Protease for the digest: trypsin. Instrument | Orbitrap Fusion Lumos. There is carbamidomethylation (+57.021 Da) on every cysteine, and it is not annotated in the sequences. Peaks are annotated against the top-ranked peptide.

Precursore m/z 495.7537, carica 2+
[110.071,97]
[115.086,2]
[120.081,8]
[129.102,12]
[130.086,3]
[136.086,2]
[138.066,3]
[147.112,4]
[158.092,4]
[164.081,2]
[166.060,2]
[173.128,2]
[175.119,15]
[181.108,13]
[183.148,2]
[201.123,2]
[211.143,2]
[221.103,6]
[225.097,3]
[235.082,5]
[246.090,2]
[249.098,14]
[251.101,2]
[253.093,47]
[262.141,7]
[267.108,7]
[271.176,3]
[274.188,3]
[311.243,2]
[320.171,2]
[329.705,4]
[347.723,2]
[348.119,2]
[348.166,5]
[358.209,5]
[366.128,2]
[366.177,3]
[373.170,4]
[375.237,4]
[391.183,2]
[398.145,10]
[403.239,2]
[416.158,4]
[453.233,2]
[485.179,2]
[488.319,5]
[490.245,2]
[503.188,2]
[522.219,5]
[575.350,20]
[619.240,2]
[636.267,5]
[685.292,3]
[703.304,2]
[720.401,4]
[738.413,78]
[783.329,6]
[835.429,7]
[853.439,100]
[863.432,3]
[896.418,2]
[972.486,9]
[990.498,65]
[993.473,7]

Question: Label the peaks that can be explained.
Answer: y1 = 175.119, y3 = 375.237, y4 = 488.319, y5 = 575.350, y6 = 738.413, y7 = 853.439, b2 = 253.093, b3 = 416.158, b4 = 503.188, b6 = 703.304, y1-NH3 = 158.092, y2-NH3 = 271.176, y3-NH3 = 358.209, y6-H2O = 720.401, y7-H2O = 835.429, b2-H2O = 235.082, b3-H2O = 398.145, b4-H2O = 485.179, b6-H2O = 685.292, a2 = 225.097, parent = 990.498, internal SL-CO = 173.128, internal SL = 201.123, internal YS = 251.101, internal DYS-H2O = 348.119, internal DYS = 366.128, immonium H = 110.071

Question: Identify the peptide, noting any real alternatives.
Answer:
1. HDYSLSLR - 99%